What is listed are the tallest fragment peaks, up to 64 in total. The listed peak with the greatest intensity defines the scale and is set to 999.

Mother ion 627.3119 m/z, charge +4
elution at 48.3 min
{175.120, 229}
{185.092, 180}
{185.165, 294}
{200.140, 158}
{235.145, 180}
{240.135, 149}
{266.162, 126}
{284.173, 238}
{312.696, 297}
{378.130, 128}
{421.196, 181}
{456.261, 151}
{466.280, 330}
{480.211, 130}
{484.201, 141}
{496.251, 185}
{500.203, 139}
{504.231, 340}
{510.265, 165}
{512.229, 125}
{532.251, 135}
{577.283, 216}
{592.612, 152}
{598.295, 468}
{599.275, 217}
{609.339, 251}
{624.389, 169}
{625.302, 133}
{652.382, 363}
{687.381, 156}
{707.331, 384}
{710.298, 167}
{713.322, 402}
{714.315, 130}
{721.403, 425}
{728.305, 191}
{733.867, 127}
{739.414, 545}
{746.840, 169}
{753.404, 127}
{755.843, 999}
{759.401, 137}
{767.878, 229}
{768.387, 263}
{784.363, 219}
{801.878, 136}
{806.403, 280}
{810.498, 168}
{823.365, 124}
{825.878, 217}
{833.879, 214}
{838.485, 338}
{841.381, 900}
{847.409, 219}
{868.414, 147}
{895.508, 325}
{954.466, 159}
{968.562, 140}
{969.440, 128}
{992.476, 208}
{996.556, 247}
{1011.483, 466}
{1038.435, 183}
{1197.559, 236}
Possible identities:
1. GIREPVSVGTPSEGEGLGADGQEHK, 99%
Modifications: none
Precursor error: +3.6 ppm
Explained intensity: 56%
Backbone bonds with an ion: 14 of 24
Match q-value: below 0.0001
Protein match: SURP and G-patch domain-containing protein 2 (SUGP2, Q8IX01)
Observed mass: 2505.218 Da
Stretches of unproven order: G1-E4, P5-V6, P11-E13, G14-E15, G21-E23, H24-K25
Assignments: int(PS) at 185.092; y2-H2O at 266.162; y2 at 284.173; y8^2 at 421.196; b4 at 456.261; int(PSEGE) at 500.203; y15^3 at 504.231; y5 at 598.295; y12^2 at 599.275; a6 at 624.389; b6 at 652.382; y6 at 713.322; b7-H2O at 721.403; b7 at 739.414; y15-H2O^2 at 746.840; y15^2 at 755.843; b16-H2O^2 at 767.878; y7 at 784.363; y8-H2O at 823.365; y17-H2O^2 at 825.878; b8 at 838.485; y8 at 841.381; b9 at 895.508; y9 at 954.466; a10 at 968.562; b10 at 996.556; y10 at 1011.483; y12 at 1197.559

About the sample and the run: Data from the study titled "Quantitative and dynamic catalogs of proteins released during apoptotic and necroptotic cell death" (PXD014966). organism=Homo sapiens. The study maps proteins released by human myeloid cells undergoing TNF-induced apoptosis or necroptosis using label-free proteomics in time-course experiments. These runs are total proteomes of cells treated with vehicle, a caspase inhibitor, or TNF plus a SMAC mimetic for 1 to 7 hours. Experimental condition: time: 7 h; method: label-free. The digestion used trypsin. Ion dissociation was performed by HCD.